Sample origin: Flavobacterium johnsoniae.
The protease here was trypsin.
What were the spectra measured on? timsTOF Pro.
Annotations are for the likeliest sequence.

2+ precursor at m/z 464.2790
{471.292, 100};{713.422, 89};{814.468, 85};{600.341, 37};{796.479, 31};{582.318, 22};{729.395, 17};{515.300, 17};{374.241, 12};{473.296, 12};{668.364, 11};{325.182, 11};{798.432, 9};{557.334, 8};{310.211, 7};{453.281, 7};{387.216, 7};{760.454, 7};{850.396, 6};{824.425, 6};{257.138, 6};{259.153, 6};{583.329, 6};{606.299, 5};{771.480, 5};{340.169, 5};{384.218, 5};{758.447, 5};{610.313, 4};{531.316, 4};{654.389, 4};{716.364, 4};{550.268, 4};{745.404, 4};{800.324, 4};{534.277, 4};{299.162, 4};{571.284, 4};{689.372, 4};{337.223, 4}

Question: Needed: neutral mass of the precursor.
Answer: 926.543 Da, from (m/z − 1.00728) × 2.

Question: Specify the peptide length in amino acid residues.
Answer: Residue count: 8.

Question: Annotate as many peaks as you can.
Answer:
* 471.292 = y4
* 713.422 = y6
* 814.468 = y7
* 600.341 = y5
* 374.241 = y3
* 310.211 = b3-H2O
* 453.281 = y4-H2O

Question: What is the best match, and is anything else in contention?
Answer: {"ITIEPVQK": "99%"}